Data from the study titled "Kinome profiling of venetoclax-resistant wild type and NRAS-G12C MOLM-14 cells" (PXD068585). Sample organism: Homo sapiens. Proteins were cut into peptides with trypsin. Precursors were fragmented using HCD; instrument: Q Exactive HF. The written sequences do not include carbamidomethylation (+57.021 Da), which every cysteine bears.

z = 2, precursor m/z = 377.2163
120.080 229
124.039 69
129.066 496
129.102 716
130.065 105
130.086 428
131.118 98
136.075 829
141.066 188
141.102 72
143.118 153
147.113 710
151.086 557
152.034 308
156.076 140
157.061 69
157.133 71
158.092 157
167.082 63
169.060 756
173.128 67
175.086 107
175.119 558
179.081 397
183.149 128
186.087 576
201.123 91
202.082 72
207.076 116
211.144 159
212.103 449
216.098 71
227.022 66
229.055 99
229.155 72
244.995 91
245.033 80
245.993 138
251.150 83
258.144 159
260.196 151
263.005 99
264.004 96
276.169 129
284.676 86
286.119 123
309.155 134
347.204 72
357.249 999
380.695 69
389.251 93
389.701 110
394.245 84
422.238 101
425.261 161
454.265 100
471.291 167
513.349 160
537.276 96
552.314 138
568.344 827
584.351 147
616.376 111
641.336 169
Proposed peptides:
1. GQPNPLK 95%
Molecular formula: C33H56N10O10
Precursor mass error: -0.1 ppm
Bond coverage: 5 of 6
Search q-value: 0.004
Taxon: Homo sapiens
Measured neutral mass: 752.418 Da
Ions assigned:
120.080 229 ?
124.039 69 ?
129.066 496 ?
129.102 716 y_1-H2O+
130.065 105 ?
130.086 428 y_1-NH3+
131.118 98 ?
136.075 829 ?
141.066 188 ?
141.102 72 ?
143.118 153 ?
147.113 710 y_1+
151.086 557 ?
152.034 308 ?
156.076 140 ?
157.061 69 ?
157.133 71 ?
158.092 157 a_2+
167.082 63 ?
169.060 756 b_2-NH3+
173.128 67 ?
175.086 107 ?
175.119 558 ?
179.081 397 ?
183.149 128 ?
186.087 576 b_2+
201.123 91 ?
202.082 72 ?
207.076 116 ?
211.144 159 ?
212.103 449 ?
216.098 71 ?
227.022 66 ?
229.055 99 ?
229.155 72 ?
244.995 91 ?
245.033 80 ?
245.993 138 ?
251.150 83 ?
258.144 159 ?
260.196 151 y_2+
263.005 99 ?
264.004 96 ?
276.169 129 ?
284.676 86 y_5++
286.119 123 ?
309.155 134 int PNP
347.204 72 ?
357.249 999 y_3+
380.695 69 ?
389.251 93 ?
389.701 110 ?
394.245 84 ?
422.238 101 int PNPL
425.261 161 ?
454.265 100 y_4-NH3+
471.291 167 y_4+
513.349 160 ?
537.276 96 ?
552.314 138 ?
568.344 827 y_5+
584.351 147 ?
616.376 111 ?
641.336 169 ?